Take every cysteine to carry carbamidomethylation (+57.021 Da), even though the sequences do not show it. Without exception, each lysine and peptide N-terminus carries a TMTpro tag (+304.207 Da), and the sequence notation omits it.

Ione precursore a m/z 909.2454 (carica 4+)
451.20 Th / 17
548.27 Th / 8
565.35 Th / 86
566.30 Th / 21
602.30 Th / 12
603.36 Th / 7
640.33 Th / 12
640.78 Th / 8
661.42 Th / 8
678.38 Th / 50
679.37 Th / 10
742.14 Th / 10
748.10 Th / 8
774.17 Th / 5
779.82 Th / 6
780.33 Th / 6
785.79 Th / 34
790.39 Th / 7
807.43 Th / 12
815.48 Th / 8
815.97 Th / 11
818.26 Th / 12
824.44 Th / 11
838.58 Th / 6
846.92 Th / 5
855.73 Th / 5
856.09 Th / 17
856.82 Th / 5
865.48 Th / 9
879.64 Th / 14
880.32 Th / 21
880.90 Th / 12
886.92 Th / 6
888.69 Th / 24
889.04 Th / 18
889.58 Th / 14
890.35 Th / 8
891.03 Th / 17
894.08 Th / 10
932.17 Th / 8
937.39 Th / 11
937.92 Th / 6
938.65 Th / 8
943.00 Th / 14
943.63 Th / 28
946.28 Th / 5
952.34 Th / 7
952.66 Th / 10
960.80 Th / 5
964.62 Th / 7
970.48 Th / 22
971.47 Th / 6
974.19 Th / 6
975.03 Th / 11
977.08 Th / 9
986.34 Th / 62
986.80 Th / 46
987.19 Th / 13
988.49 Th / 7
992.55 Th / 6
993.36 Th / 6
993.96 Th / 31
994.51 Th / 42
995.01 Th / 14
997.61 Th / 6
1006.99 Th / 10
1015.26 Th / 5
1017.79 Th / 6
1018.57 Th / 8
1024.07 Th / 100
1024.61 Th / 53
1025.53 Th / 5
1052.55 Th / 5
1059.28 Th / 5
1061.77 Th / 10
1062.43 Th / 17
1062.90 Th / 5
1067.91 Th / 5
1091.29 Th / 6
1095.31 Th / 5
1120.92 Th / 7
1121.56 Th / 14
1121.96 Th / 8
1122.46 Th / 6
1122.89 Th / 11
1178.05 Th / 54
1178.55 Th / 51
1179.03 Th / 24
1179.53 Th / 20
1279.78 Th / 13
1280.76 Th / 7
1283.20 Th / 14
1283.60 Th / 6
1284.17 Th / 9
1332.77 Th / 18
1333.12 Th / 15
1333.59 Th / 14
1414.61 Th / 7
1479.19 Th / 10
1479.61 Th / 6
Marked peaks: y(1) +K (451.20); y(2) +N (565.35); y(3) +L (678.38); y(4) +E (807.43); y(5) +Y (970.48); y(8) +PIV (1279.78); y(8)++ (640.33); y(16)++ (1059.28); b(13)++ (880.32); b(14)++ +N (937.39); b(15)++ +L (993.96); b(18)++ +PTG (1121.56); b(19)++ +I (1178.05); b(21)++ +PI (1283.20); b(22)++ +V (1332.77); b(24)++ +YE (1479.19); y(2)-NH3 (548.27); y(3)-NH3 (661.42); y(4)-NH3 (790.39); y(6)-NH3 (1052.55); y(2) M+1 (566.30); y(3) M+1 (679.37); y(5) M+1 (971.47)
Suggested sequence: HLEGMSDQAIMELNLPTGIPIVYELNK (prob. 99%)
Elemental formula: C150[13C]14H267N35[15N]4O48S2; Precursor mass error: +2.2 ppm; Explained intensity: 30%; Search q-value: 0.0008; Precursor neutral mass: 3632.952 Da

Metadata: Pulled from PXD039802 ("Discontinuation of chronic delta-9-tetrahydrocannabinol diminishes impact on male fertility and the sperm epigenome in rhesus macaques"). This one is from Macaca mulatta. Digest: trypsin. MS used: Orbitrap Fusion. Expect fragment mass errors of up to 0.5 m/z.